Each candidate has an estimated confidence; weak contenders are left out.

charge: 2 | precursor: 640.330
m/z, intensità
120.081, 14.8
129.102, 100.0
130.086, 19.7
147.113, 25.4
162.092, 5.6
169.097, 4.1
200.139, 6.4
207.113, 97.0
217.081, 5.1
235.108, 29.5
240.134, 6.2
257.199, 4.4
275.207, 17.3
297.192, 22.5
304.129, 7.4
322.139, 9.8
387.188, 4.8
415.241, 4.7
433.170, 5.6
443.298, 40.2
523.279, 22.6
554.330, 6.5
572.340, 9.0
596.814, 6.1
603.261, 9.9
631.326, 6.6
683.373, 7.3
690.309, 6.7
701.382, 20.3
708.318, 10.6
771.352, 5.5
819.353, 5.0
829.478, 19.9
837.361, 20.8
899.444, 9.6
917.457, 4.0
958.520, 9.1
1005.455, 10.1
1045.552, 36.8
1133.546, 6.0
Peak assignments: 147.113 [y1], 275.207 [y2], 443.298 [y4], 572.340 [y5], 701.382 [y6], 829.478 [y7], 415.241 [y7^2+], 958.520 [y8], 1045.552 [y9], 523.279 [y9^2+], 596.814 [y10^2+], 235.108 [b2], 322.139 [b3], 708.318 [b6], 837.361 [b7], 1005.455 [b9], 1133.546 [b10], 129.102 [y1-18], 130.086 [y1-17], 257.199 [y2-18], 554.330 [y5-18], 683.373 [y6-18], 304.129 [b3-18], 433.170 [b4-18], 690.309 [b6-18], 819.353 [b7-18], 207.113 [a2], 631.326 [p-18^2+], 169.097 [internal PA], 200.139 [internal AK], 217.081 [internal SE], 297.192 [internal PAK], 387.188 [internal EKE], 120.081 [imm(F)]
Best match: SFSEKEEPAKK - very strong
Elemental formula: C56H90N14O20
Intensity explained: 94%
Order taken from the database: P8-A9

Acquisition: The sample was obtained from Mytilus edulis. The protease used was trypsin. The mass spectrometer used for acquisition was Q Exactive.